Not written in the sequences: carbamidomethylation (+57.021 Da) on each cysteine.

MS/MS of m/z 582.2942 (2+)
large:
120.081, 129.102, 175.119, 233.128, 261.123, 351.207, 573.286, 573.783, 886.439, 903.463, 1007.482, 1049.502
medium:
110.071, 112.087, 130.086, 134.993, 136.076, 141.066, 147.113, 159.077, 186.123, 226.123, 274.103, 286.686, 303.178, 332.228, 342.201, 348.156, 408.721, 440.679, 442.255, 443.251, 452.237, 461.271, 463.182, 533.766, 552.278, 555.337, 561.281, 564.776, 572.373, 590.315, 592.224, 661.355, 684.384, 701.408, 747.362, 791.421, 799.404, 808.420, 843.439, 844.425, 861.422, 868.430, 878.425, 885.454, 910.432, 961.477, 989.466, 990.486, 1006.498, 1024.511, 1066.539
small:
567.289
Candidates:
* PYSDELRQR	confident, 99%
Chemical formula: C49H78N16O17; Calculated mass: 1162.5731 Da; Precursor error: +0.7 ppm; Share of listed intensity explained: 68%; Cleavages seen: 7 of 8; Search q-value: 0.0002; Measured neutral mass: 1162.574 Da; Termini: one end was not made by the enzyme; Order not shown by the fragments: L6-R7
Matched peaks: 112.09 Imm-R-NH3; 136.08 Imm-Y; 175.12 y1; 233.13 a2; 261.12 b2; 286.69 y4²⁺; 303.18 y2; 342.20 y5-H2O²⁺; 348.16 b3; 351.21 y5²⁺; 408.72 y6²⁺; 442.26 y3-NH3; 452.24 y7²⁺; 463.18 b4; 533.77 y8²⁺; 555.34 y4-NH3; 573.29 parent-H2O²⁺; 573.78 parent-NH3²⁺; 592.22 b5; 684.38 y5-NH3; 701.41 y5; 799.40 y6-NH3; 861.42 b7; 885.45 y7-H2O; 886.44 y7-NH3; 903.46 y7; 961.48 a8; 989.47 b8; 1049.50 y8-NH3; 1066.54 y8

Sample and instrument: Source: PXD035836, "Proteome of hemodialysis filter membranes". Sample source (organism): Homo sapiens. Experimental condition: material: hemodialysis membrane eluate; clinical group: end stage renal disease; treatment: hemodialysis; extract: chaotropic buffer elution; time: day 5; method: Orbitrap Exploris 480 with FAIMS. Digestion: trypsin. Fragmentation method: HCD.